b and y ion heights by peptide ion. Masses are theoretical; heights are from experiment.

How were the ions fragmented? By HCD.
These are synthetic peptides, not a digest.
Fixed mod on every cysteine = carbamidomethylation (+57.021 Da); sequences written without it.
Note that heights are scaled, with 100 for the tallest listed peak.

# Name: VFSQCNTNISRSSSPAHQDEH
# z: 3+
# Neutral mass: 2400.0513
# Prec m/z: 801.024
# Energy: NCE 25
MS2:
1077.964(100) y19++; 970.419(37) y17++; 247.144(24) b2
890.404(19) y16++; 833.354(18) y7; 1058.977(15) b19++
669.295(10) y12++; 1034.448(10) y18++; 782.859(9) y14++
1123.498(9) b20++; 285.119(8) y2; 1151.499(7) y20++
1151.515(7) b10; 156.077(7) y1; 334.176(6) b3
417.180(6) y7++; 460.696(4) y8++; 725.837(3) y13++
784.860(2) b14++; 920.386(2) y8; 937.434(2) b17++
462.235(2) b4; 400.146(2) y3; 528.205(1) y4

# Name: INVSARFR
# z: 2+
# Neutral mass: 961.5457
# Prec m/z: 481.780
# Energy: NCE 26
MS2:
228.134(100) b2; 425.238(68) y7++; 636.358(42) y5
175.119(38) y1; 735.426(30) y6; 788.441(25) b7
368.217(24) y6++; 849.469(19) y7; 641.373(17) b6
327.203(15) b3; 322.187(13) y2; 318.682(10) y5++
549.326(8) y4

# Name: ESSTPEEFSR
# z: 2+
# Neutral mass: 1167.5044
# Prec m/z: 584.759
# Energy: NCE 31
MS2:
764.357(100) y6; 382.682(36) y6++; 952.437(15) y8
538.262(15) y4; 667.305(11) y5; 409.219(9) y3
865.405(8) y7; 217.082(5) b2; 262.151(4) y2
175.119(4) y1; 433.206(4) y7++; 1039.469(2) y9
304.114(1) b3

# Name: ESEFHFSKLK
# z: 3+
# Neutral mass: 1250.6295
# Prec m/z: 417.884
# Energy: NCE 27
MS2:
453.763(100) y7++; 380.229(81) y6++; 622.392(55) y5
561.801(51) y9++; 518.285(45) y8++; 475.324(29) y4
147.113(28) y1; 260.197(17) y2; 759.451(12) y6
217.082(11) b2; 311.700(11) y5++; 388.292(7) y3
238.166(4) y4++; 906.520(3) y7; 496.727(1) b8++

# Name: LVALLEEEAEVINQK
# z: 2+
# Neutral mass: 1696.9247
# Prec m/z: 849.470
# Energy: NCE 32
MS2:
284.197(100) b3; 213.160(59) b2; 389.214(54) y3
1188.574(38) y10; 502.298(36) y4; 397.281(31) b4
1301.658(27) y11; 1059.532(25) y9; 601.367(20) y5
801.446(18) y7; 930.489(16) y8; 730.409(14) y6
1485.780(8) y13; 275.171(8) y2; 1414.742(6) y12
510.365(6) b5; 147.113(4) y1; 1097.573(4) b10
968.530(3) b9; 639.408(3) b6; 897.493(2) b8
768.450(2) b7; 1196.641(1) b11; 707.875(1) y12++

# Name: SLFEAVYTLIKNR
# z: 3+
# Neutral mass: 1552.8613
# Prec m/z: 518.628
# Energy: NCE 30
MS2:
677.380(100) y11++; 539.324(62) y9++; 603.846(45) y10++
907.536(43) y7; 201.123(33) b2; 744.473(29) y6
530.341(18) y4; 454.272(18) y7++; 503.806(16) y8++
1077.641(14) y9; 643.425(12) y5; 1006.604(10) y8
417.257(9) y3; 175.119(8) y1; 289.162(7) y2
348.192(6) b3; 477.234(4) b4

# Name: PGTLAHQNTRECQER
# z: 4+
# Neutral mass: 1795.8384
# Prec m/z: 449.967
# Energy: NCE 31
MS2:
567.269(100) y14+++; 610.775(81) y9++; 679.305(54) y10++
714.823(52) y11++; 546.746(36) y8++; 453.206(29) y10+++
514.579(26) y12+++; 548.262(24) y13+++; 476.885(18) y11+++
289.158(15) b6++; 771.366(15) y12++; 175.119(12) y1
440.250(11) b5; 155.081(9) b2; 489.725(8) y7++
432.220(5) y3; 369.213(4) b4; 577.309(4) b6
256.129(4) b3; 592.251(4) y4; 353.188(4) b7++
407.519(3) y9+++; 304.162(2) y2; 410.209(2) b8++

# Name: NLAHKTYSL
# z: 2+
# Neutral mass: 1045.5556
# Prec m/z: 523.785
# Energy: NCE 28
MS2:
819.436(100) y7; 748.399(72) y6; 228.134(72) b2
410.222(61) y7++; 219.134(42) y2; 611.340(34) y5
466.764(29) y8++; 299.171(26) b3; 458.238(20) b8++
374.703(17) y6++; 828.436(15) b7; 132.102(14) y1
436.230(13) b4; 665.373(10) b6; 564.325(8) b5
414.722(8) b7++; 110.071(7) imm. H; 915.468(5) b8
382.197(4) y3; 483.245(2) y4; 932.520(2) y8
333.190(1) b6++

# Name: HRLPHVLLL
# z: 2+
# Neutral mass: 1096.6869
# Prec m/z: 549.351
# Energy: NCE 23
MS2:
427.261(100) b7++; 483.803(95) b8++; 132.102(52) y1
370.719(41) b6++; 740.431(15) b6; 641.363(9) b5
321.185(9) b5++; 245.186(8) y2; 853.516(5) b7
294.167(5) b2; 358.270(5) y3; 691.450(3) y6
407.251(3) b3; 594.397(2) y5

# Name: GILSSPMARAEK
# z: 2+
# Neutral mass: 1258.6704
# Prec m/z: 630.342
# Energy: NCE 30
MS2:
802.424(100) y7; 976.488(80) y9; 545.290(55) y10++
889.456(47) y8; 171.113(31) b2; 1089.572(30) y10
488.748(23) y9++; 284.197(23) b3; 147.113(22) y1
401.716(21) y7++; 445.232(20) y8++; 1113.572(12) b11
574.331(11) y5; 371.229(8) b4; 705.371(5) y6
503.294(4) y4; 601.832(3) y11++; 984.530(3) b10
347.193(2) y3; 557.290(1) b11++; 276.155(1) y2

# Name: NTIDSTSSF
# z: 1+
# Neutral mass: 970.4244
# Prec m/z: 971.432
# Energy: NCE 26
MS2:
444.209(100) b4; 531.241(71) b5; 216.098(62) b2
643.257(42) y6; 329.182(41) b3; 756.341(35) y7
632.289(32) b6; 528.230(30) y5; 719.321(29) b7
806.353(21) b8; 340.150(20) y3; 441.198(13) y4
253.118(12) y2; 857.389(7) y8; 166.086(3) y1

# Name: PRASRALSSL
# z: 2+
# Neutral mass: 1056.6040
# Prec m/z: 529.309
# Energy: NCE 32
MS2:
804.457(100) y8; 219.134(36) y2; 254.161(28) b2
463.762(26) b9++; 132.102(23) y1; 480.783(20) y9++
733.420(12) y7; 420.246(12) b8++; 402.732(11) y8++
284.669(11) b5++; 412.230(9) b4